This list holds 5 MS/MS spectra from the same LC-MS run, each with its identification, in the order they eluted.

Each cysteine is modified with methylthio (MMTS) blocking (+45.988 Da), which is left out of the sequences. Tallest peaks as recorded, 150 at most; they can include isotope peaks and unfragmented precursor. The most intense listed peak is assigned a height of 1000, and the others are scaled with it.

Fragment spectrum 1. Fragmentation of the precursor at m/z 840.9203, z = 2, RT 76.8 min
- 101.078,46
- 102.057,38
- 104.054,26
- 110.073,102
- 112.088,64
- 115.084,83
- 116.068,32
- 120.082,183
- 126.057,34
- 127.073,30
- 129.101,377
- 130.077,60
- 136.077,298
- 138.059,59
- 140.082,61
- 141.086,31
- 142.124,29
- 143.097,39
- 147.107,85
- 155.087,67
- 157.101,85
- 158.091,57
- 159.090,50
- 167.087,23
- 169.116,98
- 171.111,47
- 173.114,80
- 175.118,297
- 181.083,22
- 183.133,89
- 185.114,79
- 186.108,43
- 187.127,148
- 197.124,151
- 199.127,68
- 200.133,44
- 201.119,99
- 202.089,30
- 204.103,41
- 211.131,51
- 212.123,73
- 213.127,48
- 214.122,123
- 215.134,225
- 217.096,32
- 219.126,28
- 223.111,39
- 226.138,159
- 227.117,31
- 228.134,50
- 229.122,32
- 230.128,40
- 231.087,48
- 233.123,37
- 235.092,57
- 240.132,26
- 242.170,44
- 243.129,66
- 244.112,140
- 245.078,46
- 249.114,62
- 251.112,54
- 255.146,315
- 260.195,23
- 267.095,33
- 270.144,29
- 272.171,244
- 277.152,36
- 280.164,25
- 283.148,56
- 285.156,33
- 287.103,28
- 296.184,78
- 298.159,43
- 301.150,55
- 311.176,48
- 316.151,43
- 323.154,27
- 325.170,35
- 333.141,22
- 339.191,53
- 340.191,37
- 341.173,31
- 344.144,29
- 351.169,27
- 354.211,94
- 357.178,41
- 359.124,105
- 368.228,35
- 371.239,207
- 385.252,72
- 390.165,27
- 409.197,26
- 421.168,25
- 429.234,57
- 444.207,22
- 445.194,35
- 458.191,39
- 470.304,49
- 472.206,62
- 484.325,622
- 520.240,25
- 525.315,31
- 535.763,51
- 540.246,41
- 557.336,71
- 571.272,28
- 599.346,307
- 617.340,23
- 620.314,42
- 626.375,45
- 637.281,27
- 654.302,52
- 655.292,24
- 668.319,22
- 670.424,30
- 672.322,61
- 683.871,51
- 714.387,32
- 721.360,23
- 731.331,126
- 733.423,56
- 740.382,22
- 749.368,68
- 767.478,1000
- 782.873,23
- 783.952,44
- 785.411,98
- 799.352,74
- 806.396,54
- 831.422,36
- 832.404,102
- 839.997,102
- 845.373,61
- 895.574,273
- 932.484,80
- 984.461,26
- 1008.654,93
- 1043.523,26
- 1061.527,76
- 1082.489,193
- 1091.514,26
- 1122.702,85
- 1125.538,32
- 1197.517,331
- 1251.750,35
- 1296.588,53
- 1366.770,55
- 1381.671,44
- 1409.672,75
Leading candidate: VNSYREFADDVLPR
Reliability: almost certain, 99%
Share of listed intensity explained: 33%
Fragment assignments: 112.088 imm(R-NH3), 120.082 imm(F), 136.077 imm(Y), 158.091 y1-NH3, 175.118 y1, 214.122 b2, 255.146 y2-NH3, 272.171 y2, 301.150 b3, 368.228 y3-NH3, 385.252 y3, 484.325 y4, 599.346 y5, 620.314 b5, 714.387 y6, 721.360 a6, 749.368 b6, 782.873 y13-NH3(2+), 785.411 y7, 832.404 p-NH3(2+), 932.484 y8, 1043.523 y9-H2O, 1061.527 y9, 1082.489 b9, 1197.517 b10, 1296.588 b11, 1381.671 a12, 1409.672 b12

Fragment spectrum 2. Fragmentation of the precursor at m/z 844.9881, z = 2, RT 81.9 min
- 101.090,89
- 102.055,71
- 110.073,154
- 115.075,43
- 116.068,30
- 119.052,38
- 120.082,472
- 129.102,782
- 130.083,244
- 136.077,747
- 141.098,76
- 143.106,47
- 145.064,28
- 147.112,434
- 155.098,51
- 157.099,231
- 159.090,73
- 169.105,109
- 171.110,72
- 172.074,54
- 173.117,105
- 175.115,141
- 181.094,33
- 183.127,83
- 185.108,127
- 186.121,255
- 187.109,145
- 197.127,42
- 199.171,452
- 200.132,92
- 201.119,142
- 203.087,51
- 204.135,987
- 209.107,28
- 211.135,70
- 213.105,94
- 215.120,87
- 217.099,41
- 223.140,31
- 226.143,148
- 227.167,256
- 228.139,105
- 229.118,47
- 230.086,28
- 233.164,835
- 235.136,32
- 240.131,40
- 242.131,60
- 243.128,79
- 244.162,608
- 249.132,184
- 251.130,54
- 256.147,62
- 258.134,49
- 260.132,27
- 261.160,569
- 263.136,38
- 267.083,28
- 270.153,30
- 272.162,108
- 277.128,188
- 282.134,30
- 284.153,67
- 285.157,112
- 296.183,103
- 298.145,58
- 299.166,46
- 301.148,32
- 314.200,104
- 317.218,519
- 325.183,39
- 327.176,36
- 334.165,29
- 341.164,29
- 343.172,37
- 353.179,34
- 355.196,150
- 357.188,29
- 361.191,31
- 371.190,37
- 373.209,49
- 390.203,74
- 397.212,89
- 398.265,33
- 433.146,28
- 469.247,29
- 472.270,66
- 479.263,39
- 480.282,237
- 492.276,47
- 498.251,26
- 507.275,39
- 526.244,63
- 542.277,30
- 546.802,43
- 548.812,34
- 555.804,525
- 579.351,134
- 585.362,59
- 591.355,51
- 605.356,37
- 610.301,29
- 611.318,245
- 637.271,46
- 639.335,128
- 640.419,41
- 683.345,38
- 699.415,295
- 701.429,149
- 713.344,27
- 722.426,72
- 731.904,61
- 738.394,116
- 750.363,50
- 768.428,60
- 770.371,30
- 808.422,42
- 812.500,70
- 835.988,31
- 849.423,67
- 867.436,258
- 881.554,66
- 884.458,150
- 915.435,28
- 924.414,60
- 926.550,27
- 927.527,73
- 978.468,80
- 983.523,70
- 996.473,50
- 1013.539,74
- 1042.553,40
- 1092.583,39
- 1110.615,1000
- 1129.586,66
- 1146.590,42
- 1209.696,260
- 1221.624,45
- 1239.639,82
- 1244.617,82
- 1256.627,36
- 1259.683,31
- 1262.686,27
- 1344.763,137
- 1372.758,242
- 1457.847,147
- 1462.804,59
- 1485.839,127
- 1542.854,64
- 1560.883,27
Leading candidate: IISIGRGALGGDVYLGK
Reliability: highly likely, 90%
Share of listed intensity explained: 34%
Fragment assignments: 129.102 y1-H2O, 136.077 imm(Y), 147.112 y1, 187.109 y2-NH3, 204.135 y2, 317.218 y3, 480.282 y4, 579.351 y5, 605.356 b13(2+), 640.419 b6, 731.904 y15(2+), 808.422 y8, 835.988 p-H2O(2+), 881.554 b9, 1110.615 b12, 1209.696 b13, 1262.686 y13, 1344.763 a14, 1372.758 b14, 1457.847 a15, 1462.804 y15, 1485.839 b15, 1542.854 b16

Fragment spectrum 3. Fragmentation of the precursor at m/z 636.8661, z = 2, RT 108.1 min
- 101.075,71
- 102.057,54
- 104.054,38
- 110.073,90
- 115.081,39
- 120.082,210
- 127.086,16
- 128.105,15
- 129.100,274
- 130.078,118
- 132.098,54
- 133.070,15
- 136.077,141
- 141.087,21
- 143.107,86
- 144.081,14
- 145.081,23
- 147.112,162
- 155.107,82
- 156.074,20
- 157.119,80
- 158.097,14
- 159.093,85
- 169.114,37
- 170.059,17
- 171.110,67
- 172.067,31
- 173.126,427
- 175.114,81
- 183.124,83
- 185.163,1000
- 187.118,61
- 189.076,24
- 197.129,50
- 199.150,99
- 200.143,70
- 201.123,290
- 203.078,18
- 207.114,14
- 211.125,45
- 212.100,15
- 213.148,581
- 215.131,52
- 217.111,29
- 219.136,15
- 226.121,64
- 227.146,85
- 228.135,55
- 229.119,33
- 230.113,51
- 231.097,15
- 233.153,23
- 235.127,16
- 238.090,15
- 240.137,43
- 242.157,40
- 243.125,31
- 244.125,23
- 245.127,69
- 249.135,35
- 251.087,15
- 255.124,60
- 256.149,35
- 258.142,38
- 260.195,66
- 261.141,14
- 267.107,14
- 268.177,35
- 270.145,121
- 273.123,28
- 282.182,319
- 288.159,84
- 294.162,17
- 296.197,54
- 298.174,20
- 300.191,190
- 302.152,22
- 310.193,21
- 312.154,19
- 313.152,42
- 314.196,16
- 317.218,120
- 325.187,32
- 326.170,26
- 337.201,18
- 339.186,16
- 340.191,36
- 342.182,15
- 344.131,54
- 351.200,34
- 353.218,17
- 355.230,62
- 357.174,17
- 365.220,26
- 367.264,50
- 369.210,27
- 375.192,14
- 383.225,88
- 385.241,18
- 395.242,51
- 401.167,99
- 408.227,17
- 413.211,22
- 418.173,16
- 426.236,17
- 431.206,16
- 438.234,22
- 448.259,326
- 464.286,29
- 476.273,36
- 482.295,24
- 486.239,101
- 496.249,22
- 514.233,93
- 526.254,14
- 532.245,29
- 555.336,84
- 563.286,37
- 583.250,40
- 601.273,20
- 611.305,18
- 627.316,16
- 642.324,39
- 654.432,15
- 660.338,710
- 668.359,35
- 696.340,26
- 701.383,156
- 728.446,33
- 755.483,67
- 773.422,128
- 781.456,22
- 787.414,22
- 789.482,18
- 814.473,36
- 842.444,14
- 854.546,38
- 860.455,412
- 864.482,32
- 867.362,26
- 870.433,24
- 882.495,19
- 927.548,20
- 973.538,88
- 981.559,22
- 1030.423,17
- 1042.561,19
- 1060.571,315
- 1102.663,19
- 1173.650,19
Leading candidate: VLSISLPDMGLK
Reliability: almost certain, 99%
Share of listed intensity explained: 39%
Fragment assignments: 104.054 imm(M), 147.112 y1, 185.163 a2, 260.195 y2, 282.182 b3-H2O, 298.174 internal SLP, 300.191 b3, 302.152 internal MGL, 317.218 y3, 326.170 internal LPD, 448.259 y4, 482.295 b5-H2O, 514.233 internal PDMGL, 563.286 y5, 642.324 y6-H2O, 660.338 y6, 773.422 y7, 842.444 y8-H2O, 860.455 y8, 973.538 y9, 1042.561 y10-H2O, 1060.571 y10, 1173.650 y11

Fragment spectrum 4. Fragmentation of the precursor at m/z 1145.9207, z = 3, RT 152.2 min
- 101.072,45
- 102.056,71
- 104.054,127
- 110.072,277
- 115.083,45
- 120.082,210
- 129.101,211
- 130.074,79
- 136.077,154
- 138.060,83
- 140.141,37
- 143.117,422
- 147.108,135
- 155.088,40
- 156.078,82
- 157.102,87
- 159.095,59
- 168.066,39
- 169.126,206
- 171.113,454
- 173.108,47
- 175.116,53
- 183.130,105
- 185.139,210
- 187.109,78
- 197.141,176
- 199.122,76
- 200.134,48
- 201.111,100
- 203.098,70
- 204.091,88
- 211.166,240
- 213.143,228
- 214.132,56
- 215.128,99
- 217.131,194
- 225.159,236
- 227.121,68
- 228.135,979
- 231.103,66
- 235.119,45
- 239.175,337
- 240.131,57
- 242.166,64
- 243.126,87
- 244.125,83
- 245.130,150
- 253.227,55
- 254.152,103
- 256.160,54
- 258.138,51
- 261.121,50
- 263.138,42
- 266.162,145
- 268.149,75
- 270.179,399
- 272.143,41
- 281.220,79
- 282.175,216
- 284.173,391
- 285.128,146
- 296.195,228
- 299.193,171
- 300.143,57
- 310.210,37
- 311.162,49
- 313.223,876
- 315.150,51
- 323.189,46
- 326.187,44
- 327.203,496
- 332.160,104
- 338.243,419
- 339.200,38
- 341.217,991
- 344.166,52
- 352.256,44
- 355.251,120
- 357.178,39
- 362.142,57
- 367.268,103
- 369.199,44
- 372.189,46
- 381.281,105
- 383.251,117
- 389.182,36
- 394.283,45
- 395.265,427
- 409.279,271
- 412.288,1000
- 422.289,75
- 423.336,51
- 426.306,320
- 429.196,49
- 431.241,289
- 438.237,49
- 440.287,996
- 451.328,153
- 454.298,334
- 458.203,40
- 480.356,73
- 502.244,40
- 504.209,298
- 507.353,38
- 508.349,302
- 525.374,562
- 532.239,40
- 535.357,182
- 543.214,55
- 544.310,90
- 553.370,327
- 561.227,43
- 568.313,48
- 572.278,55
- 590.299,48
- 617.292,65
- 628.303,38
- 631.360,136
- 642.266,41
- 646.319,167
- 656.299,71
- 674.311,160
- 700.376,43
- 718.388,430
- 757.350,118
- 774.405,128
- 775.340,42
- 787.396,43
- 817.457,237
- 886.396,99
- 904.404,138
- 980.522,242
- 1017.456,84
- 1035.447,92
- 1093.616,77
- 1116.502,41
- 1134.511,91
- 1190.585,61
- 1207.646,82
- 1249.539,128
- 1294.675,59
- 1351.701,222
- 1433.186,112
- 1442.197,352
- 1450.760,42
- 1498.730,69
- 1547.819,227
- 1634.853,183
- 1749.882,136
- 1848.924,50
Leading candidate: GLGLVLPFSGDGLTEMVDSPVGSNLYVSSIFHK
Reliability: almost certain, 99%
Share of listed intensity explained: 48%
Fragment assignments: 102.056 imm(E), 104.054 imm(M), 110.072 imm(H), 120.082 imm(F), 129.101 y1-H2O, 136.077 imm(Y), 143.117 a2, 171.113 b2, 228.135 b3, 254.152 internal PVG, 266.162 y2-H2O, 270.179 internal GLV, 284.173 y2, 313.223 a4, 332.160 internal PFS, 341.217 b4, 372.189 internal GSNL, 389.182 internal PFSG, 431.241 y3, 440.287 b5, 504.209 internal PFSGD, 525.374 a6, 535.357 b6-H2O, 553.370 b6, 561.227 internal PFSGDG, 568.313 internal PVGSNL, 631.360 y5, 700.376 y6-H2O, 718.388 y6, 817.457 y7, 980.522 y8, 1190.585 y22(2+), 1207.646 y10, 1294.675 y11, 1351.701 y12, 1433.186 y27-H2O(2+), 1442.197 y27(2+), 1450.760 y13, 1498.730 y28(2+), 1547.819 y14, 1634.853 y15, 1749.882 y16

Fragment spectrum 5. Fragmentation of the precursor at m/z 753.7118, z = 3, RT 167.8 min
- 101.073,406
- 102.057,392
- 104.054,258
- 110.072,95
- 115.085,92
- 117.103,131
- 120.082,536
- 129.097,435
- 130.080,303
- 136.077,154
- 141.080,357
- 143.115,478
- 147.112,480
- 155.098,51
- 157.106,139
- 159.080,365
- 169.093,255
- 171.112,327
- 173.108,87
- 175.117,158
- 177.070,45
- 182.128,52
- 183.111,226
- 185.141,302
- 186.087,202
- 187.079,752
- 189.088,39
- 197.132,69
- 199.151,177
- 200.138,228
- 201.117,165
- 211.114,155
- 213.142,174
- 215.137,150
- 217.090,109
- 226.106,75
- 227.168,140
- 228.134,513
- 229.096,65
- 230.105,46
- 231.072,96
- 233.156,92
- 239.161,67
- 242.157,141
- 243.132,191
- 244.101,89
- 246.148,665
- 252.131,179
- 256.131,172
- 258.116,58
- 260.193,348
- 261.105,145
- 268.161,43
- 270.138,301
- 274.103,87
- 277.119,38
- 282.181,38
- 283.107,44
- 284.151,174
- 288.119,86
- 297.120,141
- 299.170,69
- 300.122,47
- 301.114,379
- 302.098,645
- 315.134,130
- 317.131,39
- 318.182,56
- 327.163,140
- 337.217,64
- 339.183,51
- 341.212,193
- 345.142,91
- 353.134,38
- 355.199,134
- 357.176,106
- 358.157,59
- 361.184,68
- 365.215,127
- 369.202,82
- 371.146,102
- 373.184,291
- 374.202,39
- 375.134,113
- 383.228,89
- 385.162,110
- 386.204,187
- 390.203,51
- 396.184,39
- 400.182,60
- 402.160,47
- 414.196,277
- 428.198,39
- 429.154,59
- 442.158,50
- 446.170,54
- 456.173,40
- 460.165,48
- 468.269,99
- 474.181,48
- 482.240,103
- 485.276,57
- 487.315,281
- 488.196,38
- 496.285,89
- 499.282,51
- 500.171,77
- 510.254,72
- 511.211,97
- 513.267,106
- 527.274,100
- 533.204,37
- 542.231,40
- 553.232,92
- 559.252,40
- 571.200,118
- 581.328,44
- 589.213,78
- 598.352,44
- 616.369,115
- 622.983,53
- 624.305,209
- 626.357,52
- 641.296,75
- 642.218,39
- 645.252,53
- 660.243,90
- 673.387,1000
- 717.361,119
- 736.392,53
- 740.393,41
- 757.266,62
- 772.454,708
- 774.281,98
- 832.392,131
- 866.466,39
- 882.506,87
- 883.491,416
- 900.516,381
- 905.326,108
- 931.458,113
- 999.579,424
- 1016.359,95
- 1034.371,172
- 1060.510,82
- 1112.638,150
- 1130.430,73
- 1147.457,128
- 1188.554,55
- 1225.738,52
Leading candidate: ADDASEANMELLVQVGENLLK
Reliability: almost certain, 99%
Share of listed intensity explained: 32%
Fragment assignments: 104.054 imm(M), 147.112 y1, 260.193 y2, 274.103 a3, 288.119 internal ASE, 301.114 internal GEN, 302.098 b3, 357.176 internal ENL, 375.134 internal NME, 400.182 internal VGEN, 402.160 internal SEAN, 414.196 internal QVGE, 442.158 b5-H2O, 446.170 internal EANM, 460.165 b5, 487.315 y4, 571.200 b6-H2O, 589.213 b6, 598.352 y5-H2O, 616.369 y5, 660.243 b7, 673.387 y6, 757.266 b8-NH3, 772.454 y7, 774.281 b8, 882.506 y8-H2O, 883.491 y8-NH3, 900.516 y8, 905.326 b9, 999.579 y9, 1016.359 b10-H2O, 1034.371 b10, 1130.430 b11-NH3, 1147.457 b11, 1225.738 y11

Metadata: Taxonomy: Solanum tuberosum. The study compares tuber proteomes of potato cultivars and diploid Solanum hybrid clones that are highly resistant or susceptible to the soft-rot bacterium Dickeya solani. Tubers were wounded and inoculated with bacteria, mock-inoculated with water, or left intact, and sampled 8 hours later for label-free proteomics. Experimental condition: material: tuber tissue. Cleavage enzyme: trypsin. What were the spectra measured on? Q Exactive.